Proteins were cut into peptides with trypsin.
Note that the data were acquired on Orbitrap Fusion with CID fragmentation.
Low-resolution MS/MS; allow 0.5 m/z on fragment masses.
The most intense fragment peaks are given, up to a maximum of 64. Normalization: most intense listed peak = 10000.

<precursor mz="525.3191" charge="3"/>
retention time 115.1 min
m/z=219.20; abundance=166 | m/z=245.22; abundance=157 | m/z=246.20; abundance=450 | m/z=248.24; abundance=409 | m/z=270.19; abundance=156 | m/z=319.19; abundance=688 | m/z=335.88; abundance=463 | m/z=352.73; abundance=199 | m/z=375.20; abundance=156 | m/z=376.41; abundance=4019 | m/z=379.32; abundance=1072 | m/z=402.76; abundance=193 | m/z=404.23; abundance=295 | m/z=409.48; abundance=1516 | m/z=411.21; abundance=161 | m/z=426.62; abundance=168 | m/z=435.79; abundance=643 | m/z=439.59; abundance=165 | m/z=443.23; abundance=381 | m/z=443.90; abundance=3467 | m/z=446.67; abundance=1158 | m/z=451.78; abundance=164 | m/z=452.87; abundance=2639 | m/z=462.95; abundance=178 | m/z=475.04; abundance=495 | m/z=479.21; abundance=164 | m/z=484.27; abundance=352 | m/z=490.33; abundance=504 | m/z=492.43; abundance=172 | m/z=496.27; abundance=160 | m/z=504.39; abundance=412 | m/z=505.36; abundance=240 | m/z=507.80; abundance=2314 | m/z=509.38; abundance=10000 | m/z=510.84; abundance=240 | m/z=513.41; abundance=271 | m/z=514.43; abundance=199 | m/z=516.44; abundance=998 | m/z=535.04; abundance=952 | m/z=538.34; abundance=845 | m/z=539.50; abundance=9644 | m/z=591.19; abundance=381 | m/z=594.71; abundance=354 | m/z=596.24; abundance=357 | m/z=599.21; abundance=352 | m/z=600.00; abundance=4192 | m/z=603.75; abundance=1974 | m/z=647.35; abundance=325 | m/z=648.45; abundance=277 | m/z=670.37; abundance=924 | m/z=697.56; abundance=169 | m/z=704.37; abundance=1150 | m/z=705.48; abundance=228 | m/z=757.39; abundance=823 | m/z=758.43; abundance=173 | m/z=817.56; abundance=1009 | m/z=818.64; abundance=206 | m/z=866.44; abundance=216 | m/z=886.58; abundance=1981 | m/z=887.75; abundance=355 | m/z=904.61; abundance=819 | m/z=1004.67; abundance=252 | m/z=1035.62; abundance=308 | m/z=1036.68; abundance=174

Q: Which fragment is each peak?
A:
y(1) +K(tmt): 376.41
y(2) +Y: 539.50
y(3) +M: 670.37
y(3)^2: 335.88
y(4) +S: 757.39
y(4)^2: 379.32
y(5)^2 +I: 435.79
b(4): 704.37
b(5) +I: 817.56
b(5)^2: 409.48
b(6) +S: 904.61
b(6)^2: 452.87
b(7) +M: 1035.62
b(8)^2 +Y: 600.00
b(6)-18: 886.58
b(6)-18^2: 443.90
b(7)-18^2: 509.38
b(4)+i: 705.48
y(4)+i: 758.43
b(5)+i: 818.64
b(6)-18+i: 887.75
b(7)+i: 1036.68

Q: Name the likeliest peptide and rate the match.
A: (tmt)-TIFIISMYK(tmt) (firm)

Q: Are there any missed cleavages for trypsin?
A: No site was missed.

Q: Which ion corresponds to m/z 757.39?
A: m/z 757.39 = y(4); the last 4 residues (SMYK), charge 1+.

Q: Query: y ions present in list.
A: y1, y2, y3, y4 and y5.

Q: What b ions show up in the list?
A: b4, b5, b6, b7 and b8.